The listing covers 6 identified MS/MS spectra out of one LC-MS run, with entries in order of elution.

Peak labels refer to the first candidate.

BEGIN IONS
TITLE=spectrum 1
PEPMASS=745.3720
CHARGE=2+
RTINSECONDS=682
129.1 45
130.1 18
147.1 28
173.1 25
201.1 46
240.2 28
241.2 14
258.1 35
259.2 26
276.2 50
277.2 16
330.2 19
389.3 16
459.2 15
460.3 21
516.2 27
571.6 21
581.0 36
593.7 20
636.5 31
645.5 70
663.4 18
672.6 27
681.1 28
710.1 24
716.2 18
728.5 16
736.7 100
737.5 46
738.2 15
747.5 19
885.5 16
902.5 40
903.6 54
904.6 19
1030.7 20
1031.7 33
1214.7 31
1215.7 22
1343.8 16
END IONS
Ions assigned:
147.1,y1 +K
276.2,y2 +E
389.3,y3 +I
460.3,y4 +A
903.6,y8
1031.7,y9 +K
581.0,y10^2+ +E
645.5,y11^2+ +E
710.1,y12^2+ +E
201.1,b2 +AE
330.2,b3 +E
459.2,b4 +E
1214.7,b11
1343.8,b12 +E
672.6,b12^2+
129.1,y1-18
885.5,y8-18
636.5,y11-18^2+
173.1,a2
736.7,p-18^2+
904.6,y8 iso1
1215.7,b11 iso1
Top candidate: AEEEKGKQ[Deamidated]EAIEK (95%)
Mods: deamidation on Q8 | Theoretical neutral mass: 1488.7308 Da | Precursor error: -0.9 ppm | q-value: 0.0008 | Species: Toxoplasma gondii

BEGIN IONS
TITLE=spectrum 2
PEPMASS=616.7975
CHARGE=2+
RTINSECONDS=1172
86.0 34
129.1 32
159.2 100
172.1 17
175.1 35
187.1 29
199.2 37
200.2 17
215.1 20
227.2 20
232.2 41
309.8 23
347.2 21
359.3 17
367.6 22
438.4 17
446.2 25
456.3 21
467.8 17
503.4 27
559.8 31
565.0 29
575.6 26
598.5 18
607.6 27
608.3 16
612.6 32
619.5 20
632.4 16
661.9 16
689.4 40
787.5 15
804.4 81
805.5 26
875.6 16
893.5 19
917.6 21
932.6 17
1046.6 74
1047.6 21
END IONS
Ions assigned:
175.1,y1 +R
232.2,y2 +G
347.2,y3 +D
446.2,y4 +V
632.4,y6 +SV
689.4,y7 +G
804.4,y8 +N[Deamidated]
875.6,y9 +A
438.4,y9^2+
932.6,y10 +G
1046.6,y12 +GG
187.1,b2 +SV
159.2,a2
805.5,y8 iso1
1047.6,y12 iso1
Top candidate: SVGGGAN[Deamidated]GSVVDGR (99%)
Mods: deamidation on N7 | Theoretical neutral mass: 1231.5793 Da | Precursor error: +0.9 ppm | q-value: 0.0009 | Species: Toxoplasma gondii

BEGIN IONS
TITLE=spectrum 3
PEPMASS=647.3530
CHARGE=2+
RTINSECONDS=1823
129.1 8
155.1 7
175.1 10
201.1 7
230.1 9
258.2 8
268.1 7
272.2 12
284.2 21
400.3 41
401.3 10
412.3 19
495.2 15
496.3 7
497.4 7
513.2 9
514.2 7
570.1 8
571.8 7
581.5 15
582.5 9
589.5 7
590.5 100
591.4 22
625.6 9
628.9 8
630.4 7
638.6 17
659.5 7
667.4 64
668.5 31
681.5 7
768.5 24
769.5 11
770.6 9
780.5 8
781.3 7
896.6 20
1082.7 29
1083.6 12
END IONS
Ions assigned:
175.1,y1 +R
400.3,y3 +PQ
667.4,y6 +PAV
768.5,y7 +T
896.6,y8 +Q
513.2,y9^2+ +E
1082.7,y10 +G
590.5,y11^2+ +P
268.1,b3 +IPG
581.5,y11-18^2+
497.4,a5
401.3,y3 iso1
668.5,y6 iso1
769.5,y7 iso1
1083.6,y10 iso1
Top candidate: IPGEQTPAVPQR selected as M+1 (99%)
Mods: none | Theoretical neutral mass: 1291.6884 Da | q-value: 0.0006 | Species: Toxoplasma gondii

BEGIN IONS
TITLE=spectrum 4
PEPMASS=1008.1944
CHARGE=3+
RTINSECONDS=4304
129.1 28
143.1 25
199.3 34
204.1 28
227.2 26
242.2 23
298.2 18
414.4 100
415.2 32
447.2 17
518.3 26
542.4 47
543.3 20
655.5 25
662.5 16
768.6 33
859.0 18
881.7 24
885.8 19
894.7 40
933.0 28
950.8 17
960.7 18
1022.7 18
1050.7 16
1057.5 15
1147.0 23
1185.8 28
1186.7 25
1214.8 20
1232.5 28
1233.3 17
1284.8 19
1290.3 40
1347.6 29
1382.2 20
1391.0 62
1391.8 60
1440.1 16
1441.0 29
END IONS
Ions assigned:
204.1,y2 +GK
414.4,y4 +PI
542.4,y5 +K
655.5,y6 +L
768.6,y7 +L
881.7,y8 +L
1147.0,y21^2+
1290.3,y24^2+ +DGD
1347.6,y25^2+ +D
1391.0,y26^2+ +S
1441.0,y27^2+ +V
143.1,b2 +AA
242.2,b3 +V
1057.5,b11
129.1,y1-18
1382.2,y26-18^2+
415.2,y4 iso1
543.3,y5 iso1
Top candidate: AAVSDDGDAVRPTVVEGEDQ[Deamidated]ELLLKPIGK (85%); alternatively other (15%)
Mods: deamidation on Q20 | Theoretical neutral mass: 3021.5506 Da | Precursor error: +3.6 ppm | Species: Toxoplasma gondii

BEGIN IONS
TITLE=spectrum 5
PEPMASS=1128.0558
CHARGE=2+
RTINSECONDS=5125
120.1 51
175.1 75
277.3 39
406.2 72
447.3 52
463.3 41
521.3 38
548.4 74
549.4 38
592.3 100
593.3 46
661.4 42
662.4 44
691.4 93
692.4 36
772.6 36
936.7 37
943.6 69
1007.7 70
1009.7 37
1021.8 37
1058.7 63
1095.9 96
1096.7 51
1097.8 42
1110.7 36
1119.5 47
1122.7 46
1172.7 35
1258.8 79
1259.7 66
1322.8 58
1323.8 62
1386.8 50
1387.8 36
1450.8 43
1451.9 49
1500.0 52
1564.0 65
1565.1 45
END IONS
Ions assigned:
175.1,y1 +R
447.3,y4 +GSK
548.4,y5 +T
661.4,y6 +I
936.7,y8 +M[Oxidation]Q
1007.7,y9 +A
1122.7,y10 +D
1322.8,y12 +SL
1450.8,y13 +Q
1564.0,y14 +L
463.3,b4
592.3,b5 +E
691.4,b6 +V
1119.5,p-17^2+
120.1,imm. F
593.3,b5 iso1
692.4,b6 iso1
1451.9,y13 iso1
1565.1,y14 iso1
Top candidate: ADFEEVLQSLDAM[Oxidation]QITGSKR selected as M+1 (99%)
Mods: oxidation on M13 | Theoretical neutral mass: 2253.0947 Da | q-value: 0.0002 | Species: Toxoplasma gondii

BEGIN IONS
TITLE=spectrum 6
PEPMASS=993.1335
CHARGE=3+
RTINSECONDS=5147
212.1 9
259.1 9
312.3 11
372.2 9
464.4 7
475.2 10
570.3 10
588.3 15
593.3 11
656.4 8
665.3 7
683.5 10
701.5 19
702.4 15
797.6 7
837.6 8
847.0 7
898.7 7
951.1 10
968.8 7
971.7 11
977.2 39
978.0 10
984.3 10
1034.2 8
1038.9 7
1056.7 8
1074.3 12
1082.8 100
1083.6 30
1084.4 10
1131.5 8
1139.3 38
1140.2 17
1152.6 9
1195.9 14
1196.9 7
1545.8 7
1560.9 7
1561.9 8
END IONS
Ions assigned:
464.4,y4
593.3,y5 +E
837.6,y7 +EN[Deamidated]
1152.6,y10 +DAE
1545.8,y13 +HQQ
847.0,y14^2+ +F
977.2,y16^2+ +PY
1034.2,y17^2+ +N
1082.8,y18^2+ +P
1139.3,y19^2+ +L
1195.9,y20^2+ +L
797.6,y20^3+
475.2,b4
588.3,b5 +L
701.5,b6 +L
570.3,b5-18
683.5,b6-18
Top candidate: SEEELLLPNPYFHQQDAEEN[Deamidated]EIGFK (95%)
Mods: deamidation on N20 | Theoretical neutral mass: 2976.3665 Da | Precursor error: +4.1 ppm | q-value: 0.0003 | Species: Toxoplasma gondii

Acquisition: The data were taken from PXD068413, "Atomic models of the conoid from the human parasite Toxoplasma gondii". Material from Toxoplasma gondii was analysed. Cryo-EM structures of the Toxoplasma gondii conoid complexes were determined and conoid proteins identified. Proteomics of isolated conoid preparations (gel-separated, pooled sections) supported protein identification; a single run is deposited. Proteins were digested with trypsin. Instrument = Orbitrap Eclipse. Low-resolution MS/MS; allow 0.5 m/z on fragment masses.